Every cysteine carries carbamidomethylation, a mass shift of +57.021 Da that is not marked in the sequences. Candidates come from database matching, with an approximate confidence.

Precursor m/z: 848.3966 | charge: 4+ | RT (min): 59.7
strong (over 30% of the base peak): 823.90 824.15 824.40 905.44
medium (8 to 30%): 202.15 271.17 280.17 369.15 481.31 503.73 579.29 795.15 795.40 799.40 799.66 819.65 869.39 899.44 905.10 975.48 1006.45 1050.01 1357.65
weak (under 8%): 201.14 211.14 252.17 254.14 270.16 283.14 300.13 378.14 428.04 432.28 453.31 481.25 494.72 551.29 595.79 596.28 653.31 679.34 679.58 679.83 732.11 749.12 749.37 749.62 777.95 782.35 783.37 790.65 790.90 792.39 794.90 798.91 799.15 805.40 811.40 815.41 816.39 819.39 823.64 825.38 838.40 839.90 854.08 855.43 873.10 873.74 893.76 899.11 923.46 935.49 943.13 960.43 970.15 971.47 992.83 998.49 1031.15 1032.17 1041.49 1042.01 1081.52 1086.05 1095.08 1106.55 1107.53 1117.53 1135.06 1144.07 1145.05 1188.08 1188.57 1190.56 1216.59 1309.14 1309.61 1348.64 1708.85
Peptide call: S[Phospho]K[Label:2H(4)]S[Phospho]PIPGQGYLGTER[Label:13C(6)]PSSVSSVHSEGDYHR[Label:13C(6)] - very high, 99%
Chemical formula: C125[13C]12H210[2H]4N42O54P2; Calculated monoisotopic mass: 3389.5419 Da; Share of listed intensity explained: 61%; Protein match: Nuclear receptor corepressor 1 (NCOR1, O75376); Observed mass: 3389.557 Da; Order not shown by the fragments: S1-K2, G12-R15, P16-V22, Y28-R30
Fragment assignments: 905.44 -> y25 3+ | 824.15 -> precursor-H3PO4 4+ isotope | 824.40 -> precursor-H3PO4 4+ 2nd isotope | 823.90 -> precursor-H3PO4 4+ | 202.15 -> b2-H3PO4 | 1357.65 -> y25 2+ | 869.39 -> y7 | 579.29 -> b5-H3PO4 | 975.48 -> y27 3+ | 503.73 -> y8 2+ | 1006.45 -> y8 | 1050.01 -> y19 2+ | 369.15 -> b3-H3PO4 | 378.14 -> internal-S[Phospho]PI | 782.35 -> y6 | 1216.59 -> y22 2+ | 481.25 -> y3 | 811.40 -> y22 3+ | 653.31 -> y5 | 873.10 -> y24 3+ | 1106.55 -> y20 2+ | 825.38 -> y15 2+ | 1309.14 -> y24 2+ | 300.13 -> b2 | 943.13 -> y26 3+ | 1031.15 -> y28 3+ | 283.14 -> internal-PGQ | 211.14 -> internal-PI | 1348.64 -> y25-H2O 2+ | 854.08 -> y23 3+ | 816.39 -> y15-H2O 2+ | 1081.52 -> b10-H3PO4 | 1144.07 -> b22-H3PO4 2+ | 792.39 -> y21 3+ | 494.72 -> y8-H2O 2+ | 1188.08 -> y21 2+ | 596.28 -> y4 | 1041.49 -> y19-NH3 2+

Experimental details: Sample from Homo sapiens. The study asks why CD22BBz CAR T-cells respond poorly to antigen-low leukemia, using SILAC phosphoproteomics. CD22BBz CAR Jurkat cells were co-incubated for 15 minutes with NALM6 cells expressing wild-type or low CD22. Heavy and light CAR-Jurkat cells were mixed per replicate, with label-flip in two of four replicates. Experimental condition: strain: Jurkat (CD22BBz CAR clone) co-incubated with NALM6; material: cells; time: 15 min co-incubation; extract: phosphopeptides (TiO2 and Fe-NTA enrichment); fraction: high pH fraction 11. Digestion: trypsin. The peptide ions were fragmented by HCD; the mass spectrometer was Q Exactive HF-X.